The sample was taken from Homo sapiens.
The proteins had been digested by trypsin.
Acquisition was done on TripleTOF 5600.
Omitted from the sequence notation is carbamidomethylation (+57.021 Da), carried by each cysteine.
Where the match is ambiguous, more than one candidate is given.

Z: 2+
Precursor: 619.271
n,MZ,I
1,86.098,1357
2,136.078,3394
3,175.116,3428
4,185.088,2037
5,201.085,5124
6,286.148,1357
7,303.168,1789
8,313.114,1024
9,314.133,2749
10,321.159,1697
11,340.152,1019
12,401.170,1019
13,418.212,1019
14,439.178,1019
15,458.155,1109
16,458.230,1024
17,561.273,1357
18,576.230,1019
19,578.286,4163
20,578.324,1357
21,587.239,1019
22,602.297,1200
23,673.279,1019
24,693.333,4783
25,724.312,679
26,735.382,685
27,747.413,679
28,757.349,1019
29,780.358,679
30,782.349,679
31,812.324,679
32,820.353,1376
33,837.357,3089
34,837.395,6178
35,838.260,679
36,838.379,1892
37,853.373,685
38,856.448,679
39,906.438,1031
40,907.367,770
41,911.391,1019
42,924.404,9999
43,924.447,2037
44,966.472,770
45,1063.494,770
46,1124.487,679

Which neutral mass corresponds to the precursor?
1236.527 Da, i.e. (m/z − 1.00728) × 2.

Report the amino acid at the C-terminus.
Arginine, i.e. R.

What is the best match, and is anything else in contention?
- [Acetyl]-AAESGSDFQQR, probability 99%

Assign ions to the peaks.
175.116: y1
185.088: b2
201.085: internal AE
286.148: y2-17
314.133: b3
401.170: b4
561.273: y4-17
693.333: y5
780.358: y6
820.353: y7-17
837.395: y7
907.367: y8-17
924.404: y8
1124.487: y10

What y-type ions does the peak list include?
y1, y5, y6, y7, y8 and y10.